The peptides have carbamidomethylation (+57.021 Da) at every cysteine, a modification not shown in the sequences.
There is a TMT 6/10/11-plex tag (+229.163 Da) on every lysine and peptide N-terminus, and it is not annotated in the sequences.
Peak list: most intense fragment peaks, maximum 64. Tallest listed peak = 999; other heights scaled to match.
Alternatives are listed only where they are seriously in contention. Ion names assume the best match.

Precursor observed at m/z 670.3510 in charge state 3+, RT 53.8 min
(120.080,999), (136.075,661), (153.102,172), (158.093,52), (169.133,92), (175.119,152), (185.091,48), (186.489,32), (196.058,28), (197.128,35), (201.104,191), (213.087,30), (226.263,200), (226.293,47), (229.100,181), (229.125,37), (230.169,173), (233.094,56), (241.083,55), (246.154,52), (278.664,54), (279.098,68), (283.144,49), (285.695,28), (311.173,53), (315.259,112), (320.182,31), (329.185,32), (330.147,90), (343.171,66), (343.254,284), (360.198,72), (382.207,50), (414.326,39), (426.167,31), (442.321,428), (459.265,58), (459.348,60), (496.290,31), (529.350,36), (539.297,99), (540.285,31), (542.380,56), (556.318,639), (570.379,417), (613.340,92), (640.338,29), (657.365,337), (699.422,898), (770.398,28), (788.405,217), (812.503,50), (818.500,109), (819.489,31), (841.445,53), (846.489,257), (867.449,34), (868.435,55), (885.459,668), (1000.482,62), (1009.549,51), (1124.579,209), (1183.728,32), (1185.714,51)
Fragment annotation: 175.12 = y1 +R; 246.15 = y2 +A; 360.20 = y3 +N; 459.27 = y4 +V; 556.32 = y5 +P; 278.66 = y5²⁺; 657.37 = y6 +T; 329.19 = y6²⁺; 788.41 = y7 +M; 885.46 = y8 +P; 1000.48 = y9 +D; 343.25 = b1 +I; 442.32 = b2 +V; 570.38 = b3 +Q; 699.42 = b4 +E; 846.49 = b5 +F; 1009.55 = b6 +Y; 1124.58 = b7 +D; 158.09 = y1-NH3; 229.13 = y2-NH3; 343.17 = y3-NH3; 539.30 = y5-NH3; 640.34 = y6-NH3; 320.18 = y6-H2O²⁺; 770.40 = y7-H2O; 867.45 = y8-H2O; 868.44 = y8-NH3; 315.26 = a1; 414.33 = a2; 542.38 = a3; 818.50 = a5; 169.13 = int PV-CO; 185.09 = int DP-CO; 197.13 = int PV; 201.10 = int PM-CO; 213.09 = int DP; 229.10 = int PM; 233.09 = int MT; 279.10 = int YD; 330.15 = int PMT; 382.21 = int PVNA; 426.17 = int FYD; 120.08 = imm. F; 136.08 = imm. Y; 230.17 = whole tag
Putative peptide: IVQEFYDPMTPVNAR [99%]
Modified residues: only the fixed ones
Chemical formula: C88[13C]4H142N21[15N]O26S
Calculated mass: 2008.0291 Da
Precursor mass error: +1.0 ppm
Cleavages seen: 14 of 14
Protein: Claudin-1 (CLDN1, O95832)
Position in protein: 144-158
Organism: Homo sapiens

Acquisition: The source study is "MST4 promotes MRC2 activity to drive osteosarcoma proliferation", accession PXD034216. Taxon: Homo sapiens. Cell pellets lysed in SDT buffer, FASP trypsin digestion, TMT 6-plex labelling, high-pH reverse-phase fractionation, nanoLC C18 separation, Orbitrap data-dependent top10 HCD acquisition in positive mode. Experimental condition: strain: SaOS-2; material: osteosarcoma cells; tmt mix: MST4 overexpression and empty vector control, three replicates each. For digestion, trypsin was used. Setup: Orbitrap Fusion, HCD.